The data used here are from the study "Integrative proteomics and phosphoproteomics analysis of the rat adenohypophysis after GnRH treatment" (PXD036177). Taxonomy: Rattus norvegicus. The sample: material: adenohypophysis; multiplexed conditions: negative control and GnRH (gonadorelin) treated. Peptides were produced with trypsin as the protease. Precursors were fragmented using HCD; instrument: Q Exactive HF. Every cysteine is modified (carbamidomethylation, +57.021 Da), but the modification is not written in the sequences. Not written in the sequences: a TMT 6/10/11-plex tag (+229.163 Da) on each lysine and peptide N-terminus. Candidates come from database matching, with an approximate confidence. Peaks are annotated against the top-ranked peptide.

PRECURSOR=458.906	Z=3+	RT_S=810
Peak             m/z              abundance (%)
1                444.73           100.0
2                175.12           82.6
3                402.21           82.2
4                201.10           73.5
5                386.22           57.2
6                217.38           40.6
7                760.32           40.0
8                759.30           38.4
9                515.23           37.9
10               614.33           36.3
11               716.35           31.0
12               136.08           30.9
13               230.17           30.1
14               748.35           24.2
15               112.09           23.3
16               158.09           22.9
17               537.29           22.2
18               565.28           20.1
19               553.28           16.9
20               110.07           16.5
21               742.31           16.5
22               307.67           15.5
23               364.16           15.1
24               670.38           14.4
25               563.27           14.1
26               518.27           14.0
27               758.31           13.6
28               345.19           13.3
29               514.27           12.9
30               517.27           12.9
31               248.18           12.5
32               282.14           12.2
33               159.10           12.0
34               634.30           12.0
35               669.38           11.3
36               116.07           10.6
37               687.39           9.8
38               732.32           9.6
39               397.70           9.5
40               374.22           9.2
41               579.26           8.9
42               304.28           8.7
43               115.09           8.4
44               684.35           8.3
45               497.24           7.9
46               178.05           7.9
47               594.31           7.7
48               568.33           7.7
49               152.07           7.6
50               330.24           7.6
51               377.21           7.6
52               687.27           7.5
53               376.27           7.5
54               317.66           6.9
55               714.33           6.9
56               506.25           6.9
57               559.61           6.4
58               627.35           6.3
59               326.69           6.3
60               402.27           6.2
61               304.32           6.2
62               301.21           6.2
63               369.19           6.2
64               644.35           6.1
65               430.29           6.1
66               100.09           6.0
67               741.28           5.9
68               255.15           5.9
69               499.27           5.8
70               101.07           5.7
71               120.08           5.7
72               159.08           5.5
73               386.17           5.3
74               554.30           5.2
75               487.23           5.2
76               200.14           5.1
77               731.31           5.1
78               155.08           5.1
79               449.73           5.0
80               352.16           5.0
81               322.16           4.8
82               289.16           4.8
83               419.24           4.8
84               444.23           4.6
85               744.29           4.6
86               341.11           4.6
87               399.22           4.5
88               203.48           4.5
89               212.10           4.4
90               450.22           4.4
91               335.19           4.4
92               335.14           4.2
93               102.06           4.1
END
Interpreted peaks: 175.12 y1, 386.22 y3, 230.17 tag ion, 748.35 b5, 112.09 imm R-NH3, 158.09 y1-NH3, 563.27 b3, 514.27 y4, 634.30 b4, 497.24 y4-NH3, 377.21 b1, 506.25 b2, 627.35 y5, 369.19 y3-NH3, 101.07 imm Q, 731.31 b5-NH3, 289.16 y2, 102.06 imm E
Candidates, best first:
1) M(ox)EGANIQPNR 99%
Mods: oxidation on M1; Molecular formula: C53[13C]4H96N17[15N]O19S; Monoisotopic mass: 1373.6924 Da; Matched intensity: 24%; Bond coverage: 9 of 9; From protein: Leucine-rich PPR motif-containing protein, mitochondrial (Lrpprc, Q5SGE0); Location: 187-196; Species: Rattus norvegicus; Residues whose order the peaks leave open: none